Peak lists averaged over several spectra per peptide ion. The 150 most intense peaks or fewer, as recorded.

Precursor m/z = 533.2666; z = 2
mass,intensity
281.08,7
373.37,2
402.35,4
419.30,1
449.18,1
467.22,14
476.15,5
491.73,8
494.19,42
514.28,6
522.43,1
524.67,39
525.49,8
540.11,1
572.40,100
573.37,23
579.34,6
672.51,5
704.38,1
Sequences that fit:
  C[+39.9949]HNVIGNIR (90%)
Modifications: cyclised carbamidomethylation on C1
Matched intensity: 83%
Protein: High molecular weight rhoptry protein 2 (RhopH2, C0H571)
Residues the ladder does not order: C1-H2, N3-V4, I5-G6, N7-R9
Assigned peaks:
572.40 y5
494.19 b4
524.67 precursor-H2O^2+
573.37 y5 iso1
281.08 b2
579.34 a5
476.15 b4-H2O
402.35 y3

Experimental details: Organism(s): Plasmodium falciparum. Fragmentation | CID. Low-resolution MS/MS; allow 0.5 m/z on fragment masses.